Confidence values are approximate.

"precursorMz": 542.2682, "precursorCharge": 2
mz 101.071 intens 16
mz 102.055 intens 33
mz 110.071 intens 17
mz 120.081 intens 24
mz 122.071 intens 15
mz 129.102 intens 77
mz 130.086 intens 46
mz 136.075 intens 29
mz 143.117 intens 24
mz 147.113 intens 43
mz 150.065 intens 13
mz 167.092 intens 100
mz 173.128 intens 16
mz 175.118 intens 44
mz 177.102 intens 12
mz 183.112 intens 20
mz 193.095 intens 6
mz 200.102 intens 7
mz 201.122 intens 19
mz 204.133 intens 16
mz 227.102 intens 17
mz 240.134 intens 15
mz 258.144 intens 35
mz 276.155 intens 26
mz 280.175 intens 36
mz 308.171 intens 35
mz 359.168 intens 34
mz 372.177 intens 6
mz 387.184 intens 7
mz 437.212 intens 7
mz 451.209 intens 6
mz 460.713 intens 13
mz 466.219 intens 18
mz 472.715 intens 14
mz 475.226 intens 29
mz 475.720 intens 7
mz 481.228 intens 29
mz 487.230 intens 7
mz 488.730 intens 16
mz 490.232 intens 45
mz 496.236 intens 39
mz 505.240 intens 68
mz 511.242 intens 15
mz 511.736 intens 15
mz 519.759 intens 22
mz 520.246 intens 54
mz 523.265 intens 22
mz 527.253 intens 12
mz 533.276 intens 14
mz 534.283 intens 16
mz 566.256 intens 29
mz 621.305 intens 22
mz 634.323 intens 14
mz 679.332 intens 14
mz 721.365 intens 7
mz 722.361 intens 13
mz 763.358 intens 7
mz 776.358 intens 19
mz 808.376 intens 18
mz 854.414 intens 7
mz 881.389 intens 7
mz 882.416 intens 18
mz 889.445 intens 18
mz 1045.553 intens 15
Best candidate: H(cam)LEELEEK [leaning] or (cam)-HLEELEEK [doubtful]
The doubt is over which residue is modified.
Interpreted peaks, taking the likeliest candidate:
167.092,a1
129.102,y1-H2O
130.086,y1-NH3
147.113,y1
280.175,a2
308.171,b2
258.144,y2-H2O
102.055,imm(E)
566.256,b4
276.155,y2
776.358,y6
889.445,y7
808.376,b6
110.071,imm(H)
679.332,b5
437.212,b3
387.184,y3-H2O
372.177,int(LEE)

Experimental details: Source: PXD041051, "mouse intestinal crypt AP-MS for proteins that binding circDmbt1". The sample was taken from Mus musculus. Recorded for this sample: material: intestinal crypt protein extract; treatment: circDmbt1 RNA probe pull-down; extract: biotin RNA probe pull-down eluate. Proteins were cut into peptides with trypsin. The instrument in this experiment was Q Exactive; ions were fragmented by HCD.